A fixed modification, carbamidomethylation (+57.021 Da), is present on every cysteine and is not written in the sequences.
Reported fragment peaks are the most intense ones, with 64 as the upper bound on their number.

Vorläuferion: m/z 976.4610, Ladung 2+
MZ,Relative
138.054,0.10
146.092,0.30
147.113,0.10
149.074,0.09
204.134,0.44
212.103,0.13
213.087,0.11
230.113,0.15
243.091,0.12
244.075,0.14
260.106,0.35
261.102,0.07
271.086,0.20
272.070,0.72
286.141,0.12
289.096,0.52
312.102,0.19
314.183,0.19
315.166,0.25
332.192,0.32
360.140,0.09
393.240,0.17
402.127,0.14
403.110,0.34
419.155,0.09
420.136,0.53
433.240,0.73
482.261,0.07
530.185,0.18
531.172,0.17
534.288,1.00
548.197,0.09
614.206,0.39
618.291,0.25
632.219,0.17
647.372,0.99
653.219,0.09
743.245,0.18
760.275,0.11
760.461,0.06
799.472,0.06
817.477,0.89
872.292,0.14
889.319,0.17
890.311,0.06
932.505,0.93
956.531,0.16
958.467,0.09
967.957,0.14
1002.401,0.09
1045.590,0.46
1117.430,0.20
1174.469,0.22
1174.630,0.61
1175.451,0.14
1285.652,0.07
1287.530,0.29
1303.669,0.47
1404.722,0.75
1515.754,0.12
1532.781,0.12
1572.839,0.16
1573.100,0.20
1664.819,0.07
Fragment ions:
* 147.113 = y1 +K
* 204.134 = y2 +G
* 332.192 = y3 +Q
* 433.240 = y4 +T
* 534.288 = y5 +T
* 647.372 = y6 +L
* 760.461 = y7 +I
* 817.477 = y8 +G
* 932.505 = y9 +D
* 1045.590 = y10 +I
* 1174.630 = y11 +E
* 1303.669 = y12 +E
* 1404.722 = y13 +T
* 1532.781 = y14 +Q
* 289.096 = b2 +QC
* 420.136 = b3 +M
* 548.197 = b4 +Q
* 314.183 = y3-H2O
* 315.166 = y3-NH3
* 799.472 = y8-H2O
* 1285.652 = y12-H2O
* 1515.754 = y14-NH3
* 271.086 = b2-H2O
* 272.070 = b2-NH3
* 402.127 = b3-H2O
* 403.110 = b3-NH3
* 530.185 = b4-H2O
* 531.172 = b4-NH3
* 632.219 = b5-NH3
* 760.275 = b6-H2O
* 889.319 = b7-H2O
* 1002.401 = b8-H2O
* 1117.430 = b9-H2O
* 1287.530 = b11-H2O
* 261.102 = a2
* 212.103 = internal-QT-H2O
* 230.113 = internal-QT
* 260.106 = internal-MQ
* 286.141 = internal-IDG
* 360.140 = internal-TEE
Putative IDs:
1. QCMQTEEIDGILTTQGK | very strong
Elemental formula: C79H134N22O31S2
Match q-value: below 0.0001
Measured neutral mass: 1950.907 Da
Stretches of unproven order: Q1-C2

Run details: The sample was prepared from Schistosoma mansoni. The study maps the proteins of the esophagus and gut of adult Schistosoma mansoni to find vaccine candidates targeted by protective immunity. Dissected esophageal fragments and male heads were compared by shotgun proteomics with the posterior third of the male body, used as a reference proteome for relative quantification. Conditions of this sample: material: esophageal fragment; time: adult, 45 days after mouse infection. For digestion, trypsin was used.